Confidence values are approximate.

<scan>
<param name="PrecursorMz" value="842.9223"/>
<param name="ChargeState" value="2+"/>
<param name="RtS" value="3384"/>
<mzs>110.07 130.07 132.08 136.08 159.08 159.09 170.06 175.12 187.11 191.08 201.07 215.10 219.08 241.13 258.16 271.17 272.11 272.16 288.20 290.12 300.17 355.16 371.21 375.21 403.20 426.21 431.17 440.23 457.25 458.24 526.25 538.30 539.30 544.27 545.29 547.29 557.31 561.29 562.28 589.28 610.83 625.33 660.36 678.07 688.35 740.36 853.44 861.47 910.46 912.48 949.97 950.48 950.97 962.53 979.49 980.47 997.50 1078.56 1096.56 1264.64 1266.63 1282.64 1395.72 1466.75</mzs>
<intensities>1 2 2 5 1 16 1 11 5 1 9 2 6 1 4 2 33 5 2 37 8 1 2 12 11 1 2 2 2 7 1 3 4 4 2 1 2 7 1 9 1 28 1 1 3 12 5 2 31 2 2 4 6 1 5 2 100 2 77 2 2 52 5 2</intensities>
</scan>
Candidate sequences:
- MSALWVSGLDSSYLR [0.99]
Modifications: none | Calculated monoisotopic mass: 1683.8290 Da | Intensity explained: 90% | Bonds covered: 12 of 14 | Protein: Gigaxonin (GAN, Q9H2C0) | Position in protein: 218-232 | Taxon: Homo sapiens | Order not fixed by the main ion series: M1-S2, S12-Y13
Fragment assignments: 136.08 [imm Y]; 159.09 [imm W]; 175.12 [y1]; 187.11 [internal VS]; 191.08 [a2]; 201.07 [b2-H2O]; 219.08 [b2]; 271.17 [y2-NH3]; 272.11 [b3-H2O]; 272.16 [internal SAL]; 288.20 [y2]; 290.12 [b3]; 300.17 [internal LW]; 371.21 [internal ALW]; 375.21 [a4]; 403.20 [b4]; 458.24 [internal SALW]; 538.30 [y4]; 561.29 [a5]; 589.28 [b5]; 625.33 [y5]; 660.36 [a6]; 688.35 [b6]; 740.36 [y6]; 853.44 [y7]; 910.46 [y8]; 979.49 [y9-H2O]; 980.47 [y9-NH3]; 997.50 [y9]; 1078.56 [y10-H2O]; 1096.56 [y10]; 1264.64 [y11-H2O]; 1282.64 [y11]; 1395.72 [y12]; 1466.75 [y13]

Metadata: The biological source of the sample is Homo sapiens. Fragmentation was carried out by HCD.